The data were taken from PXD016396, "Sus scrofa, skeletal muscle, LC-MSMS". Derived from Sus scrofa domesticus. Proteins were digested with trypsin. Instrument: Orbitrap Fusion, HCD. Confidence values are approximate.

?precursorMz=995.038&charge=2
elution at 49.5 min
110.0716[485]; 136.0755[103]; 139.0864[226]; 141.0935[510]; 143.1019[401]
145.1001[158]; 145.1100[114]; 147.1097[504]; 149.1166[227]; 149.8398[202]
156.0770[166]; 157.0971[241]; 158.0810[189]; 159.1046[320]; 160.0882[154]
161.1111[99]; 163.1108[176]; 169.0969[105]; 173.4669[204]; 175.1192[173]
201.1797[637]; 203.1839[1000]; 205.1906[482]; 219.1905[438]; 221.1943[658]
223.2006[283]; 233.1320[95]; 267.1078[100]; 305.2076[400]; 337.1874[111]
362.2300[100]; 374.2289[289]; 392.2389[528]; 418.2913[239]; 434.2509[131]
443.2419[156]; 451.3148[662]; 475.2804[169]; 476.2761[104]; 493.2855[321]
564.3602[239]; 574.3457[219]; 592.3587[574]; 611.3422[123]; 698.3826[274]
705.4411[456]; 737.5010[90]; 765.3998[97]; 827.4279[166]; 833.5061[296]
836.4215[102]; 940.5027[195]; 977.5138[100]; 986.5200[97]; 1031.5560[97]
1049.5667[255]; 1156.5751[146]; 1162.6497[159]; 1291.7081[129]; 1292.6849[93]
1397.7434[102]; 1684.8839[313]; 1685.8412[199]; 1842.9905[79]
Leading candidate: [+304.2054]-STVLQSELESC[+57.0215]K[+304.2054] (very high, 99%)
Modifications: an iTRAQ 8-plex tag on the N-terminus, carbamidomethylation on C11 and an iTRAQ 8-plex tag on K12 | Share of listed intensity explained: 32% | Bond coverage: 10 of 11 | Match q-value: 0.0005 | Measured neutral mass: 1988.061 Da | Order taken from the database: S6-E7
Matched peaks: b1 (392.2389) | y1 (451.3148) | b2-H2O (475.2804) | b2 (493.2855) | a3 (564.3602) | b3-H2O (574.3457) | b3 (592.3587) | y2 (611.3422) | y3 (698.3826) | b4 (705.4411) | y4 (827.4279) | b5 (833.5061) | y5 (940.5027) | precursor-NH3^2 (986.5200) | b7-H2O (1031.5560) | b7 (1049.5667) | y7 (1156.5751) | b8 (1162.6497) | b9 (1291.7081) | y9 (1397.7434)